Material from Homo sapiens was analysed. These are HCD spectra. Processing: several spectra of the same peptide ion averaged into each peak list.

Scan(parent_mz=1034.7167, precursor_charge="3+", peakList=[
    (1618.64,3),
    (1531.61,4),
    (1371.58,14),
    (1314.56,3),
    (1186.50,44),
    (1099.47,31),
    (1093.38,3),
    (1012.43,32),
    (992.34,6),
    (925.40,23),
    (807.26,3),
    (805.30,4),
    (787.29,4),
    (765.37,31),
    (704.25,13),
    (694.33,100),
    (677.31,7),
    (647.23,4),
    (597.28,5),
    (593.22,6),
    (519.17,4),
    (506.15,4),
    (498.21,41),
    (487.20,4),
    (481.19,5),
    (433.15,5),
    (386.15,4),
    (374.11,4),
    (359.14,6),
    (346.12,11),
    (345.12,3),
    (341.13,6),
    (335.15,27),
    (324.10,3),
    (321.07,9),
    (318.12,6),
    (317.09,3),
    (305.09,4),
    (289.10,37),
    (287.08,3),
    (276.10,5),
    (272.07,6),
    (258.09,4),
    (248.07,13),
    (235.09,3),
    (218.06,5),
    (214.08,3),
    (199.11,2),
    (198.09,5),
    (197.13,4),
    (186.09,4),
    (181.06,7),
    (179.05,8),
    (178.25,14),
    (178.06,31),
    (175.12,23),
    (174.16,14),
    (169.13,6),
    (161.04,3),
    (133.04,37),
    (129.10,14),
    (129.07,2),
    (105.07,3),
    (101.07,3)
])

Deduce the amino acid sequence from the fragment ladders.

The precursor ion at m/z 1034.7167 carries charge 3+, so its neutral mass is 3101.128 Da.

The y ions, taken from the C-terminus, build up from water plus a proton (19.018):
y1 175.12: +156.10 = R
y? 335.15: +160.03 = a gap (could be C + G, in either order)
y? 498.21: +163.06 = Y
y? 597.28: +99.07 = V
y? 694.33: +97.05 = P
y? 765.37: +71.04 = A
y? 925.40: +160.03 = a gap (could be C + G, in either order)
y? 1012.43: +87.03 = S
y? 1099.47: +87.04 = S
y? 1186.50: +87.03 = S
y? 1314.56: +128.06 = Q
y? 1371.58: +57.02 = G
y? 1531.61: +160.03 = a gap (could be C + G, in either order)
y? 1618.64: +87.03 = S
Beyond the last y ion, up to the whole peptide (MH+): 1483.50 = residues not identified by this step

Starting from a proton (1.007), the b series reads from the N-terminus:
b? 289.10: +288.09 = residues not identified by this step
b? 386.15: +97.05 = P
b? 487.20: +101.05 = T
b? 647.23: +160.03 = a gap (could be C + G, in either order)
b? 807.26: +160.03 = a gap (could be C + G, in either order)
b? 992.34: +185.08 = a gap (could be A + N, or G + Q, in either order)
b? 1093.38: +101.04 = T

b 1093.38 plus y 1618.64 differs from the neutral mass plus two protons by 391.12 = residues not identified by this step

So far the sequence reads [288.09]PT[160.03][160.03][185.08]T[391.12]S[160.03]GQSSS[160.03]APVY[160.03]R, with masses in place of the unread parts.

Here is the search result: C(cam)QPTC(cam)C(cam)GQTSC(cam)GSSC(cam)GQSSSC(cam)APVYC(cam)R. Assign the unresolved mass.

The gap of 288.09 is C(cam)Q, calculated 288.089.
The gap of 160.03 is C(cam), calculated 160.031.
The gap of 160.03 is C(cam), calculated 160.031.
The gap of 185.08 is GQ, calculated 185.080.
The gap of 391.12 is SC(cam)GS, calculated 391.116.
The gap of 160.03 is C(cam), calculated 160.031.
The gap of 160.03 is C(cam), calculated 160.031.
The gap of 160.03 is C(cam), calculated 160.031.
Peptide mass: 3101.128 Da (calculated).

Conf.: 0.99
Annotation: {"y5": 694.33, "y10": 1186.50, "y3": 498.21, "b2": 289.10, "a1": 133.04, "y8": 1012.43, "y6": 765.37, "y9": 1099.47, "y2": 335.15, "y7": 925.40, "y1": 175.12, "y12": 1371.58, "internal PTC(cam)C(cam)GQ": 704.25, "internal SC(cam)": 248.07, "internal C(cam)GQ": 346.12, "internal C(cam)C(cam)": 321.07, "y5-NH3": 677.31, "internal PTC(cam)-H2O": 341.13, "b2-NH3": 272.07, "internal PV-CO": 169.13, "y2-NH3": 318.12, "internal PTC(cam)": 359.14, "b8": 992.34, "y4": 597.28, "y3-NH3": 481.19, "internal C(cam)G": 218.06, "internal SC(cam)GQ": 433.15, "b5": 647.23, "internal PTC(cam)C(cam)": 519.17, "internal PV": 197.13, "internal SC(cam)G": 305.09, "internal GQ": 186.09, "internal C(cam)C(cam)GQ": 506.15, "b4": 487.20, "y13": 1531.61, "b3": 386.15, "y11": 1314.56, "b6": 807.26, "internal SC(cam)G-H2O": 287.08, "b9": 1093.38, "Q immonium": 101.07, "y14": 1618.64, "internal YC(cam)": 324.10, "internal PT": 199.11}